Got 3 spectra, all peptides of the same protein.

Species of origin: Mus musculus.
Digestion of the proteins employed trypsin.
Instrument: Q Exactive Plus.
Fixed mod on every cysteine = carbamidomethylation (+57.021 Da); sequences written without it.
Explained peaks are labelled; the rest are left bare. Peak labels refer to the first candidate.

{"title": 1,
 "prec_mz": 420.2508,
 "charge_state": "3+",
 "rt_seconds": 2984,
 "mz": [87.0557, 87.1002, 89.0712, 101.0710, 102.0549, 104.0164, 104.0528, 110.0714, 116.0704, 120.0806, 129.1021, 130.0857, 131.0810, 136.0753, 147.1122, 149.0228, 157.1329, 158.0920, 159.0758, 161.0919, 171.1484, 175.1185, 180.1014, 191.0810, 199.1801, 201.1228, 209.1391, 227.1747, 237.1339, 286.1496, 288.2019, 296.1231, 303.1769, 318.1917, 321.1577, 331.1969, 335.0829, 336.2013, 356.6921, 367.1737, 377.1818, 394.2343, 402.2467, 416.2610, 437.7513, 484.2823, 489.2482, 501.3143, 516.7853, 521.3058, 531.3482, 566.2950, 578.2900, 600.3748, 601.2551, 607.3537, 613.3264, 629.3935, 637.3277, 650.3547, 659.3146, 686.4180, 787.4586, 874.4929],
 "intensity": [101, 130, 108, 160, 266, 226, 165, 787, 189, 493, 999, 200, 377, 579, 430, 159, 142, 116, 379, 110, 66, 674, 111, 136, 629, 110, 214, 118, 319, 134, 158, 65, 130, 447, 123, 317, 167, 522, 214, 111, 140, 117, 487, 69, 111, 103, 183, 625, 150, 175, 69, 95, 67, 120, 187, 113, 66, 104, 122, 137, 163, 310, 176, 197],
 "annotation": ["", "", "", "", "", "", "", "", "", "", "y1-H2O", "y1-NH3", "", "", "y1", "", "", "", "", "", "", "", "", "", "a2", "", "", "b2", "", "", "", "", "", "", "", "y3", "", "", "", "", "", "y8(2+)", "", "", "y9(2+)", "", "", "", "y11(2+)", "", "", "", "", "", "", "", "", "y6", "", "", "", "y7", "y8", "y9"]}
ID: LLSASTGGLKPSK
Confidence in the match: 99%
Other contenders: none in contention

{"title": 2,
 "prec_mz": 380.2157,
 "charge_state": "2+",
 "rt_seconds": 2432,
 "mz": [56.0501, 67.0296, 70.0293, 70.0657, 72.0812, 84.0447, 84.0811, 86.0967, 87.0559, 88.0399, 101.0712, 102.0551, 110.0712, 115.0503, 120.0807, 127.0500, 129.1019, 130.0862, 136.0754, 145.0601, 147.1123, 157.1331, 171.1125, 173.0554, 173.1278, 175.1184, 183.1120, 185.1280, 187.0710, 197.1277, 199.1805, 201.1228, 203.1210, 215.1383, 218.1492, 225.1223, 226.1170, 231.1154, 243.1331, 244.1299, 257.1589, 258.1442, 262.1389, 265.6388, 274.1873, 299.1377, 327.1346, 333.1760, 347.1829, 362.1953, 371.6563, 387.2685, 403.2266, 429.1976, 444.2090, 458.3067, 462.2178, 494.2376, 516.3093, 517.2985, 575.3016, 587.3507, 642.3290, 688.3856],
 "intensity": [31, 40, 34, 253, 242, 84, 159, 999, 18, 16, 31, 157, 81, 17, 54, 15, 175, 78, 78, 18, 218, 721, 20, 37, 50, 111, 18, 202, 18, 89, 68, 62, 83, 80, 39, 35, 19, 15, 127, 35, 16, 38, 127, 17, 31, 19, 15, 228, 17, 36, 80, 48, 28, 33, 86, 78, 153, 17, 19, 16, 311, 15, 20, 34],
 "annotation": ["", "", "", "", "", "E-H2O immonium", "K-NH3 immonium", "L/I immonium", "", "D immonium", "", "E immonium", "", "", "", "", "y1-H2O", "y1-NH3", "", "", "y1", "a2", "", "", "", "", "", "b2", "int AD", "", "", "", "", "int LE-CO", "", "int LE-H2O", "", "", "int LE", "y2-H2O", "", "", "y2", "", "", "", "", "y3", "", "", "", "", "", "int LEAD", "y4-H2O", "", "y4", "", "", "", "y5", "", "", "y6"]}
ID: ALLEADK
Confidence in the match: 99%
Other contenders: none in contention

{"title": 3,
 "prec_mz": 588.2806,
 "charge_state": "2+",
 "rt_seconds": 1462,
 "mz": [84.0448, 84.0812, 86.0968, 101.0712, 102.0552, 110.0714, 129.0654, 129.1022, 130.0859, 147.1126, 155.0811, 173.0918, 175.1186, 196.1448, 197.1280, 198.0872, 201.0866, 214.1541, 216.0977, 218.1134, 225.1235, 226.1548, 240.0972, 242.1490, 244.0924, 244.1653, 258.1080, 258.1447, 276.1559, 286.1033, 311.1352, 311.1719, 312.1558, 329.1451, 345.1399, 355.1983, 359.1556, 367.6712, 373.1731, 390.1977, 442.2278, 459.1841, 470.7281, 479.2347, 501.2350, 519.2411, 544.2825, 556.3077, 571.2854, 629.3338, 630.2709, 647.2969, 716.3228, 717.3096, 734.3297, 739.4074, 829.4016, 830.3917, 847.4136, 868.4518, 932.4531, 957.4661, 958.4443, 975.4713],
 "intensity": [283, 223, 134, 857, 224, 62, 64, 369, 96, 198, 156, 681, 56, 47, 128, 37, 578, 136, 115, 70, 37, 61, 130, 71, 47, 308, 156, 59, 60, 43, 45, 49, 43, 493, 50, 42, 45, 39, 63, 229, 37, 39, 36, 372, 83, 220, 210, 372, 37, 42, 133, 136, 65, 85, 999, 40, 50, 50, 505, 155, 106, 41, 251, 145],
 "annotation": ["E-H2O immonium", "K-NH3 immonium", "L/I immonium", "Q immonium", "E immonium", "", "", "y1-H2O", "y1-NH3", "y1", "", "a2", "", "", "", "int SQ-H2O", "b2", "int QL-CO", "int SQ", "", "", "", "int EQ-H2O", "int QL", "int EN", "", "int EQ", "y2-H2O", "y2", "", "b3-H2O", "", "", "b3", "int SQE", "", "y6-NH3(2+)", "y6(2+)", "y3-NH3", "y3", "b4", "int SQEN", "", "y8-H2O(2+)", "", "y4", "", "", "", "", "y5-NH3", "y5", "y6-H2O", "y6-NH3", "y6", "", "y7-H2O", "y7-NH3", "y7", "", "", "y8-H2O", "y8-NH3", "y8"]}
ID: AEQLSQENEK
Confidence in the match: 99%
Other contenders: none in contention

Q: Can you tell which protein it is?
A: Cytospin-B (Specc1, Q5SXY1).

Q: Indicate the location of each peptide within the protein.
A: AEQLSQENEK (432-441), ALLEADK (555-561), LLSASTGGLKPSK (931-943).

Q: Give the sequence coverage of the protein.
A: 3%, that is 30 of 1067 residues.